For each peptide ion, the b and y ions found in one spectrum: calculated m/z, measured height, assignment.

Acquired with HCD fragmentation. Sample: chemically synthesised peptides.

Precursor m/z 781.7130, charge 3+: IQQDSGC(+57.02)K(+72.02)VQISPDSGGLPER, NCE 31
• 175.119 — 1000 y1+
• 242.150 — 513 b2+
• 370.208 — 156 b3+
• 401.214 — 171 y3+
• 464.230 — 554 y9++
• 507.746 — 85 y10++
• 564.288 — 50 y11++
• 571.320 — 89 y5+
• 572.267 — 170 b5+
• 628.341 — 32 y6+
• 629.289 — 38 b6+
• 665.327 — 276 b11++
• 708.843 — 53 b12++
• 715.373 — 226 y7+
• 789.320 — 12 b7+
• 814.883 — 41 b14++
• 830.400 — 271 y8+
• 927.453 — 638 y9+
• 929.952 — 79 y17++
• 1014.485 — 563 y10+
• 1127.569 — 330 y11+
• 1216.563 — 36 b10+
• 1255.628 — 134 y12+
• 1554.812 — 25 y14+

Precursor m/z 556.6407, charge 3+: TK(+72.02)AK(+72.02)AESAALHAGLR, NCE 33
• 175.119 — 465 y1+
• 187.108 — 18 b3++
• 277.164 — 332 y5++
• 288.203 — 55 y2+
• 302.171 — 767 b2+
• 333.706 — 70 y6++
• 345.224 — 311 y3+
• 369.224 — 100 y7++
• 373.208 — 429 b3+
• 387.206 — 32 b6++
• 404.743 — 49 y8++
• 416.262 — 620 y4+
• 430.722 — 50 b7++
• 448.259 — 189 y9++
• 512.780 — 95 y10++
• 548.299 — 372 y11++
• 553.320 — 937 y5+
• 573.324 — 98 b4+
• 644.361 — 54 b5+
• 648.357 — 294 y12++
• 666.405 — 449 y6+
• 683.875 — 412 y13++
• 737.442 — 459 y7+
• 773.404 — 23 b6+
• 783.934 — 58 y14++
• 808.479 — 335 y8+
• 895.511 — 668 y9+
• 1024.553 — 498 y10+
• 1095.591 — 1000 y11+

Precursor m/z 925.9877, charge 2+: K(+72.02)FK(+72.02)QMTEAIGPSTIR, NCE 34
• 175.119 — 1000 y1+
• 288.203 — 162 y2+
• 348.192 — 150 b2+
• 372.224 — 149 y7++
• 548.308 — 114 b3+
• 588.308 — 260 y11++
• 630.357 — 386 y6+
• 1044.568 — 258 y10+
• 1175.609 — 287 y11+
• 1303.667 — 248 y12+
• 1503.784 — 130 y13+

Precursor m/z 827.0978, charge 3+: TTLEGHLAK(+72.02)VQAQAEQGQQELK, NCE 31
• 147.113 — 629 y1+
• 203.103 — 368 b2+
• 260.197 — 348 y2+
• 316.187 — 28 b3+
• 323.182 — 12 y5++
• 389.239 — 159 y3+
• 415.722 — 124 y7++
• 512.277 — 827 b9++
• 517.298 — 180 y4+
• 561.811 — 250 b10++
• 579.791 — 31 y10++
• 615.310 — 53 y11++
• 625.841 — 151 b11++
• 639.310 — 267 b6+
• 645.357 — 199 y5+
• 661.359 — 362 b12++
• 702.378 — 892 y6+
• 725.388 — 60 b13++
• 752.394 — 356 b7+
• 760.907 — 227 b14++
• 823.431 — 562 b8+
• 825.428 — 45 b15++
• 830.437 — 538 y7+
• 864.450 — 24 y15++
• 889.458 — 44 b16++
• 959.479 — 790 y8+
• 989.521 — 18 y17++
• 1023.547 — 1000 b9+
• 1030.516 — 855 y9+
• 1110.548 — 7 b20++
• 1122.615 — 790 b10+
• 1158.575 — 416 y10+
• 1229.612 — 486 y11+
• 1250.674 — 225 b11+
• 1321.711 — 230 b12+
• 1357.671 — 81 y12+
• 1449.770 — 32 b13+
• 1456.739 — 31 y13+
• 1520.807 — 54 b14+
• 1649.849 — 59 b15+
• 1656.855 — 12 y14+
• 1777.908 — 19 b16+

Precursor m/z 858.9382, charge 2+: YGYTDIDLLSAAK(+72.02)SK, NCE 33
• 147.113 — 1000 y1+
• 221.092 — 338 b2+
• 234.145 — 243 y2+
• 434.261 — 247 y3+
• 505.298 — 214 y4+
• 600.230 — 176 b5+
• 663.367 — 375 y6+
• 776.451 — 203 y7+
• 889.535 — 186 y8+
• 941.425 — 176 b8+
• 1004.562 — 480 y9+
• 1117.646 — 156 y10+
• 1232.673 — 157 y11+
• 1333.721 — 165 y12+

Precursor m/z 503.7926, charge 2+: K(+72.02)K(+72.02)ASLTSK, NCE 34
• 147.113 — 456 y1+
• 234.145 — 552 y2+
• 335.193 — 406 y3+
• 387.224 — 37 b6++
• 401.239 — 342 b2+
• 448.277 — 80 y4+
• 472.277 — 228 b3+
• 535.309 — 335 y5+
• 559.309 — 129 b4+
• 606.346 — 1000 y6+
• 773.440 — 49 b6+
• 806.462 — 617 y7+

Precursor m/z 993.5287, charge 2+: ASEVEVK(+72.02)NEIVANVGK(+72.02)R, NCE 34
• 159.076 — 183 b2+
• 175.119 — 1000 y1+
• 288.119 — 502 b3+
• 387.187 — 222 b4+
• 432.257 — 356 y3+
• 516.230 — 254 b5+
• 531.325 — 180 y4+
• 645.368 — 264 y5+
• 716.405 — 552 y6+
• 815.473 — 423 y7+
• 928.557 — 309 y8+
• 1057.600 — 186 y9+
• 1171.643 — 449 y10+
• 1371.759 — 286 y11+

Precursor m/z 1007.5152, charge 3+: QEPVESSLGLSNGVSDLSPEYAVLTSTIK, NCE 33
• 147.113 — 142 y1+
• 448.277 — 118 y4+
• 549.324 — 161 y5+
• 611.340 — 310 y11++
• 662.408 — 200 y6+
• 761.477 — 181 y7+
• 832.514 — 144 y8+
• 995.577 — 191 y9+
• 1124.620 — 189 y10+
• 1221.672 — 1000 y11+
• 1308.705 — 386 y12+
• 1421.789 — 137 y13+
• 1623.848 — 281 y15+